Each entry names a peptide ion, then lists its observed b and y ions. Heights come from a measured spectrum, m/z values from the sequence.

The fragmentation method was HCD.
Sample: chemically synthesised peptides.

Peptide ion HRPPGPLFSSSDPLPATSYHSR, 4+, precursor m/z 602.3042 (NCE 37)
175.119 ... 14 y1+
262.151 ... 4 y2+
294.167 ... 34 b2+
321.677 ... 6 b6++
325.156 ... 3 y5++
378.219 ... 14 b7++
399.210 ... 4 y3+
451.753 ... 12 b8++
459.725 ... 18 y8++
495.269 ... 15 b9++
538.785 ... 6 b10++
545.294 ... 7 b5+
562.273 ... 12 y4+
564.793 ... 5 y10++
582.301 ... 4 b11++
639.815 ... 87 b12++
640.315 ... 51 y18+++
649.305 ... 14 y5+
688.341 ... 10 b13++
744.883 ... 8 b14++
750.353 ... 31 y6+
755.431 ... 11 b7+
821.390 ... 27 y7+
918.443 ... 100 y8+
1128.580 ... 3 y10+
1278.623 ... 10 b12+

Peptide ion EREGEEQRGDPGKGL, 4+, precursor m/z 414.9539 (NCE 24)
132.102 ... 3 y1+
189.123 ... 7 y2+
208.100 ... 2 b3++
236.150 ... 68 y5++
286.151 ... 4 b2+
301.132 ... 4 b5++
317.218 ... 9 y3+
374.240 ... 33 y4+
396.174 ... 2 b10+++
400.225 ... 13 y8++
415.194 ... 17 b3+
464.254 ... 50 y9++
471.293 ... 100 y5+
472.215 ... 15 b4+
509.238 ... 6 b14+++
509.922 ... 7 y14+++
528.775 ... 50 y10++
536.244 ... 2 b9++
593.297 ... 5 y11++
593.758 ... 36 b10++
601.258 ... 21 b5+
621.807 ... 2 y12++
730.300 ... 2 b6+

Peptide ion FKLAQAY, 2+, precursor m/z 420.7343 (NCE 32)
182.081 ... 100 y1+
253.118 ... 21 y2+
276.171 ... 14 b2+
347.200 ... 4 y6++
389.255 ... 10 b3+
460.292 ... 8 b4+
588.350 ... 6 b5+
659.388 ... 7 b6+
693.393 ... 6 y6+

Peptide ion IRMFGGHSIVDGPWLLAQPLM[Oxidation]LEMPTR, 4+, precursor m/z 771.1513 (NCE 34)
175.119 ... 19 y1+
201.120 ... 12 b3++
276.167 ... 4 y2+
373.219 ... 21 y3+
400.205 ... 6 b7++
443.721 ... 25 b8++
500.263 ... 12 b9++
504.260 ... 29 y4+
518.594 ... 6 b14+++
548.301 ... 4 b4+
549.797 ... 12 b10++
552.283 ... 25 y9++
556.289 ... 6 b15+++
605.323 ... 3 b5+
607.311 ... 31 b11++
633.302 ... 16 y5+
635.822 ... 73 b12++
662.344 ... 5 b6+
684.348 ... 39 b13++
708.373 ... 3 y12++
746.387 ... 18 y6+
764.915 ... 7 y13++
777.388 ... 100 b14++
799.403 ... 11 b7+
833.930 ... 59 b15++
886.435 ... 8 b8+
890.472 ... 16 b16++
893.422 ... 20 y7+
906.481 ... 3 y15++
925.990 ... 6 b17++
990.020 ... 5 b18++
992.505 ... 3 y17++
999.519 ... 14 b9+
1006.506 ... 9 y8+
1098.588 ... 12 b10+
1103.559 ... 56 y9+
1168.606 ... 9 b21++
1213.615 ... 23 b11+
1231.617 ... 8 y10+
1270.636 ... 8 b12+
1302.654 ... 6 y11+

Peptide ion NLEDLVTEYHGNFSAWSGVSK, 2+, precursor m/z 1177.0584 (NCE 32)
147.113 ... 11 y1+
228.134 ... 52 b2+
234.145 ... 57 y2+
333.213 ... 12 y3+
357.177 ... 28 b3+
390.235 ... 39 y4+
472.204 ... 98 b4+
477.267 ... 62 y5+
585.288 ... 54 b5+
638.807 ... 5 y12++
663.346 ... 34 y6+
684.356 ... 22 b6+
720.339 ... 6 y13++
734.383 ... 21 y7+
785.404 ... 8 b7+
821.415 ... 22 y8+
835.384 ... 24 y15++
884.918 ... 21 y16++
914.447 ... 6 b8+
941.460 ... 41 y17++
968.484 ... 15 y9+
998.974 ... 22 y18++
1010.955 ... 7 b18++
1060.490 ... 5 b19++
1063.495 ... 27 y19++
1077.510 ... 6 b9+
1082.526 ... 12 y10+
1120.037 ... 11 y20++
1139.548 ... 92 y11+
1214.569 ... 21 b10+
1276.607 ... 89 y12+
1385.633 ... 10 b12+
1439.670 ... 69 y13+
1532.702 ... 13 b13+
1568.713 ... 40 y14+
1619.734 ... 6 b14+
1669.760 ... 100 y15+
1690.771 ... 19 b15+
1768.829 ... 31 y16+
1876.850 ... 7 b16+
1996.940 ... 9 y18+